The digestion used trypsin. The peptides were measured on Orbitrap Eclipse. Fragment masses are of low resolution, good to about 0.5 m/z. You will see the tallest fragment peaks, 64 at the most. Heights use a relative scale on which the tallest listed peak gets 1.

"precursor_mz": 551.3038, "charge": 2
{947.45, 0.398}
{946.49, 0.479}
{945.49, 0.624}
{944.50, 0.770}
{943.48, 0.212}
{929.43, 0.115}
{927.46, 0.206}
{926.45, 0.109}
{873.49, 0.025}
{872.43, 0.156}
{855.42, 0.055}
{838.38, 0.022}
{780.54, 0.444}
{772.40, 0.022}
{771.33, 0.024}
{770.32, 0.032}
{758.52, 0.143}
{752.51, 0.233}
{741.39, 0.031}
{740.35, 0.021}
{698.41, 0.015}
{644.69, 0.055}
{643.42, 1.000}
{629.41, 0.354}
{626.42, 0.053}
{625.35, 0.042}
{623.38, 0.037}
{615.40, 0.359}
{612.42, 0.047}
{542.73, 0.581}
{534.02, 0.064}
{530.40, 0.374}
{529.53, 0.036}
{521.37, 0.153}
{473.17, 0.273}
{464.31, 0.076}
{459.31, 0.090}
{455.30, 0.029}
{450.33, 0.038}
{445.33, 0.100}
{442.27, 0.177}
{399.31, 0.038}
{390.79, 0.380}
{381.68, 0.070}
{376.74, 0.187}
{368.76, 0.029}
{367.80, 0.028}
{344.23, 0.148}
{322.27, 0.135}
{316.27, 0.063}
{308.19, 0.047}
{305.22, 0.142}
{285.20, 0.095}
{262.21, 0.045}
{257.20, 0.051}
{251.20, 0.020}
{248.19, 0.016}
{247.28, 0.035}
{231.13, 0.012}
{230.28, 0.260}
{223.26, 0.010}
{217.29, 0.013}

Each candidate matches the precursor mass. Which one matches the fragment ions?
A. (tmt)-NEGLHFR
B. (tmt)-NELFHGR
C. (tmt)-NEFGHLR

A, (tmt)-NEGLHFR. The b and y ions that match come to 12 for A, 7 for B and 6 for C.

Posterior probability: 0.99
Peak assignments: 305.22 [y2-NH3], 316.27 [a1], 322.27 [y2], 344.23 [b1], 390.79 [b5(2+)], 442.27 [y3-NH3], 445.33 [a2], 455.30 [b2-H2O], 459.31 [y3], 473.17 [b2], 530.40 [b3], 542.73 [p-H2O(2+)], 612.42 [y5-NH3], 625.35 [b4-H2O], 626.42 [b4-NH3], 629.41 [y5], 643.42 [b4], 740.35 [y6-H2O], 741.39 [y6-NH3], 752.51 [a5], 758.52 [y6], 780.54 [b5], 927.46 [b6]